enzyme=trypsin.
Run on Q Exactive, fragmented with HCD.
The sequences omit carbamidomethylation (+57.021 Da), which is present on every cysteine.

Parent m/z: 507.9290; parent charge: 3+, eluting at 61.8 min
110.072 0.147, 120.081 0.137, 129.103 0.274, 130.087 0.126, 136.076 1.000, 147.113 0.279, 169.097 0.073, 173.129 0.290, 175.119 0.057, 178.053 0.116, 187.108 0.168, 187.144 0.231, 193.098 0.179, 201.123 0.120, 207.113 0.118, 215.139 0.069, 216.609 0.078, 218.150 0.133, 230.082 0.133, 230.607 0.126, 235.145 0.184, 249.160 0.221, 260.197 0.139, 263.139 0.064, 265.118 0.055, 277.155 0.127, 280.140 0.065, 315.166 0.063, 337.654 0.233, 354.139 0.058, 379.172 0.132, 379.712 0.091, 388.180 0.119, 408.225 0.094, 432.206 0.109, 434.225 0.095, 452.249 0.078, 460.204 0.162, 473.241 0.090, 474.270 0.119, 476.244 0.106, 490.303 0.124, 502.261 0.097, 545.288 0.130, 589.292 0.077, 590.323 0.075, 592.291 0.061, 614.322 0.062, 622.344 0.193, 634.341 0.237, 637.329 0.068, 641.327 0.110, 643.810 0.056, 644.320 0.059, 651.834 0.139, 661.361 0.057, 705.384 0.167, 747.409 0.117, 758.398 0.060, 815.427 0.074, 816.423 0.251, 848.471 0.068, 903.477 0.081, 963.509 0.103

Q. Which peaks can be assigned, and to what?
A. 110.072 [imm H], 129.103 [y_1-18], 130.087 [y_1-17], 147.113 [y_1], 201.123 [y_2-17], 218.150 [y_2], 230.607 [b_4^2+], 280.140 [b_5^2+], 337.654 [b_6^2+], 379.172 [b_7-18^2+], 388.180 [b_7^2+], 434.225 [y_4], 460.204 [b_4], 634.341 [y_6], 643.810 [b_12-18^2+], 848.471 [y_8], 963.509 [y_9]

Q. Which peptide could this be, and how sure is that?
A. HNAHVDTISISEAK
Match probability: 0.99